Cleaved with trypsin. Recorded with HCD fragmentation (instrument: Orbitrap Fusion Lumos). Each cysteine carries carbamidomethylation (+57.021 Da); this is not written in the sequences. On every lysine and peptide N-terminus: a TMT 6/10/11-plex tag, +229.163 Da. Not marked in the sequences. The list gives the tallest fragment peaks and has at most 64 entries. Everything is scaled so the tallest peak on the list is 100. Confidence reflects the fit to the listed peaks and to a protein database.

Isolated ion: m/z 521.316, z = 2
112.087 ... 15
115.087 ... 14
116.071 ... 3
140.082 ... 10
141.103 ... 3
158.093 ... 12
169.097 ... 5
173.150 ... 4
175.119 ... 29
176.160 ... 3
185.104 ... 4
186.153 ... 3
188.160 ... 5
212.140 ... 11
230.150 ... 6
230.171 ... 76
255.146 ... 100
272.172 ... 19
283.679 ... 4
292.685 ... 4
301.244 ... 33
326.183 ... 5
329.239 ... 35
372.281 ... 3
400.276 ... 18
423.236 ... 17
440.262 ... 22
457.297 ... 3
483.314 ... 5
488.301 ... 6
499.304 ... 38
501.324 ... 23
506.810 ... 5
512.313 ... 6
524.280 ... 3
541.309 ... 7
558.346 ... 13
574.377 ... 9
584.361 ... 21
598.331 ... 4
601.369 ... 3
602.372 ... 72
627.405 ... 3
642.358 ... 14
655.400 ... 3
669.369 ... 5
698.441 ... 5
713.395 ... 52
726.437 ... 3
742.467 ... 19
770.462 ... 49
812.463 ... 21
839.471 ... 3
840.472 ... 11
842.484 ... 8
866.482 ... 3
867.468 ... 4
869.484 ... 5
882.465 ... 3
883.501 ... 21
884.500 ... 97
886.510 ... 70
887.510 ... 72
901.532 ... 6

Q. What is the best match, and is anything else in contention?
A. VATTPAPR (0.99)

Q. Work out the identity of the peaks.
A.
112.087: R-NH3 immonium
141.103: PA-CO internal
158.093: y1-NH3+
169.097: PA internal
175.119: y1+
230.171: cleaved tag
255.146: y2-NH3+
272.172: y2+
301.244: a1+
326.183: y3-NH3+
329.239: b1+
372.281: a2+
400.276: b2+
423.236: y4-NH3+
440.262: y4+
483.314: b3-H2O+
501.324: b3+
512.313: precursor-H2O++
524.280: y5-NH3+
541.309: y5+
574.377: a4+
584.361: b4-H2O+
602.372: b4+
642.358: y6+
713.395: y7+
742.467: a6+
770.462: b6+